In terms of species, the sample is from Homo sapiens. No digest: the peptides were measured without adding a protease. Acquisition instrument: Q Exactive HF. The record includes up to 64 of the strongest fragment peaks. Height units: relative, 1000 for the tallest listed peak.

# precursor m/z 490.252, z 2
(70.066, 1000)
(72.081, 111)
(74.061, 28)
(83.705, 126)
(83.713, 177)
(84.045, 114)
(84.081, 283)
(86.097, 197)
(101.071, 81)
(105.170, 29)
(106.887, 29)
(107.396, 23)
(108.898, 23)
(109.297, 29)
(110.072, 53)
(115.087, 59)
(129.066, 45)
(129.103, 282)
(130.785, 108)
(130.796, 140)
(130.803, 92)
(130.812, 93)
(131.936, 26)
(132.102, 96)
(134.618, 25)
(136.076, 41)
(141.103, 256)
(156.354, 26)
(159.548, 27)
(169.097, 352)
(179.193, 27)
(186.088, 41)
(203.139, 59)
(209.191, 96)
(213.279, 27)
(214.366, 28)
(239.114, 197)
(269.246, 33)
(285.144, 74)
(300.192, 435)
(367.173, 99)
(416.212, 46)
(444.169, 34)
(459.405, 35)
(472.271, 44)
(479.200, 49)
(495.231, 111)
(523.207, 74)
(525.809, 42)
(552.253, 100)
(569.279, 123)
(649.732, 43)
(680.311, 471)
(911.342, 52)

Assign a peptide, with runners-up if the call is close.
{"THQQGQPAL": 0.99}

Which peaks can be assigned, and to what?
70.066 imm. P | 74.061 a1 | 84.045 imm. Q-NH3 | 86.097 imm. L/I | 101.071 imm. Q | 110.072 imm. H | 132.102 y1 | 141.103 int(PA-CO) | 169.097 int(PA) | 186.088 int(QG) | 203.139 y2 | 239.114 b2 | 300.192 y3 | 367.173 b3 | 495.231 b4 | 552.253 b5 | 680.311 b6